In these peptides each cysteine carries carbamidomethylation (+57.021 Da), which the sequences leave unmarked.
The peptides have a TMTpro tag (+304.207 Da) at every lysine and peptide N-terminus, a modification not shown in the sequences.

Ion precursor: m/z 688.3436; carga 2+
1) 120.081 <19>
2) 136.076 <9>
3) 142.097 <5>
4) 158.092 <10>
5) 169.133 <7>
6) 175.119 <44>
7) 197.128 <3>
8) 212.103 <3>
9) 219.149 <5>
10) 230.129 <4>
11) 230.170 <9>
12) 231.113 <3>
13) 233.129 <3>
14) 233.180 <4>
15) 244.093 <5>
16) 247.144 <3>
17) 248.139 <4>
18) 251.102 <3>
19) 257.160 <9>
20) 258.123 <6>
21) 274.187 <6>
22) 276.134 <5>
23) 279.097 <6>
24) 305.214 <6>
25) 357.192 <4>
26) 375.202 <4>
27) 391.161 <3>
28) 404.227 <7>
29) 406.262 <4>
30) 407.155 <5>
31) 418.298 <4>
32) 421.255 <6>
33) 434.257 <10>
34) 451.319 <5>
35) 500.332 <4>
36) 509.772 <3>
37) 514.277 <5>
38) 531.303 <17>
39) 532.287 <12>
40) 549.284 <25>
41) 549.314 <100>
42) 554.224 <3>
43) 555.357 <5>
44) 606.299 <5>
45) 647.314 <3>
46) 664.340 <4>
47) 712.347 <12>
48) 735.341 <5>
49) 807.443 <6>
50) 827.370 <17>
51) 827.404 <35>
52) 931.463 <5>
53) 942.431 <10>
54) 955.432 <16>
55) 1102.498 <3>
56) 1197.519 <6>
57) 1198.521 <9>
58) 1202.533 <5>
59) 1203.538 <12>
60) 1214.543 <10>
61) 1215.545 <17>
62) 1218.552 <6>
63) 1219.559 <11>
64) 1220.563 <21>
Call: EDYDQFVR - 99%
Molecular formula: C55[13C]7H91N13[15N]2O20; Theoretical neutral mass: 1374.6740 Da; Organism: Rattus norvegicus
Marked peaks:
175.119: y1+ +R
274.187: y2+ +V
421.255: y3+ +F
549.314: y4+ +Q
664.340: y5+ +D
827.404: y6+ +Y
942.431: y7+ +D
434.257: b1+ +E
549.284: b2+ +D
712.347: b3+ +Y
827.370: b4+ +D
955.432: b5+ +Q
1102.498: b6+ +F
158.092: y1-NH3+
257.160: y2-NH3+
404.227: y3-NH3+
531.303: y4-H2O+
532.287: y4-NH3+
647.314: y5-NH3+
406.262: a1+
219.149: internal-FV-CO
244.093: internal-DQ
247.144: internal-FV
248.139: internal-QF-CO
251.102: internal-DY-CO
276.134: internal-QF
279.097: internal-DY
375.202: internal-QFV
391.161: internal-DQF
407.155: internal-YDQ
554.224: internal-YDQF
120.081: Imm-F
136.076: Imm-Y
305.214: cleaved tag

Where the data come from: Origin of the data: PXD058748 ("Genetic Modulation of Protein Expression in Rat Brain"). The sample material stems from Rattus norvegicus. Sample conditions: material: whole brain. The protease here was trypsin. MS2 spectra: HCD, acquired on Orbitrap Fusion.